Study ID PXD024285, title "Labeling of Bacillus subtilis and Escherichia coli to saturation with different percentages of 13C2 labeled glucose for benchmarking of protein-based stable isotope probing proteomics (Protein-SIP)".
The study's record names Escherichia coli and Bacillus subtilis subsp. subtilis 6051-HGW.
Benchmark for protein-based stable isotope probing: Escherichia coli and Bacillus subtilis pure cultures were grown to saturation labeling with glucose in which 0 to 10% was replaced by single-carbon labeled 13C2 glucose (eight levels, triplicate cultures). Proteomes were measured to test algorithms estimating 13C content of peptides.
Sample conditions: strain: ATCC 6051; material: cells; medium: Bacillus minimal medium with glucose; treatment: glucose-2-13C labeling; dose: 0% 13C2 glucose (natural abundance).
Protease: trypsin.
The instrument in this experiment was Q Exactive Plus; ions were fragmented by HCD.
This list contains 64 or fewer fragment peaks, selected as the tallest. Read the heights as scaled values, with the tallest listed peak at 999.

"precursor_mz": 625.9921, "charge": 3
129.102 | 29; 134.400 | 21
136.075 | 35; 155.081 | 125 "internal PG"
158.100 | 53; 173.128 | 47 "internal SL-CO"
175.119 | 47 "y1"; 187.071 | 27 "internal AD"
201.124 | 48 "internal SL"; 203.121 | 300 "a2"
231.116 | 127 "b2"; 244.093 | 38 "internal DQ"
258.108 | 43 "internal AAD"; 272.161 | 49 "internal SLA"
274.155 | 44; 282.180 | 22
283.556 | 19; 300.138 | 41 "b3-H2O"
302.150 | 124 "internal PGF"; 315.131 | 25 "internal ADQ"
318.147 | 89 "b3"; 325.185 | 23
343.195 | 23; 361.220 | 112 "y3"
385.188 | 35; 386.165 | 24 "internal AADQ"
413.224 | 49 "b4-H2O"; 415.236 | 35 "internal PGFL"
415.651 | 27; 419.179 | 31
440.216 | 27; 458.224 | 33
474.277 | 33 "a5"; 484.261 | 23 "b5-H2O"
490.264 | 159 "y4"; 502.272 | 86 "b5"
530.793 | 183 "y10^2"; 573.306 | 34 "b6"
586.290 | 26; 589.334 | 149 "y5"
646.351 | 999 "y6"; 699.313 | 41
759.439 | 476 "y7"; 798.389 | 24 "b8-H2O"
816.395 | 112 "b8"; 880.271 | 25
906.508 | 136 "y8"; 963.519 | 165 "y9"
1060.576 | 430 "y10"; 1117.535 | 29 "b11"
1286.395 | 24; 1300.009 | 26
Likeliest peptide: MVSLAADQPGFLGVESVR
Confidence in the match: firm, 99%
Mods: none
Theoretical neutral mass: 1874.9560 Da
Precursor mass error: -0.8 ppm
Intensity explained: 89%
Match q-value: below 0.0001
From protein: Uncharacterized protein YqjZ (yqjZ, P54563)
Residues: 36-53
Species: Bacillus subtilis
Order not fixed by the main ion series: M1-V2, L4-A5, D7-Q8, S16-V17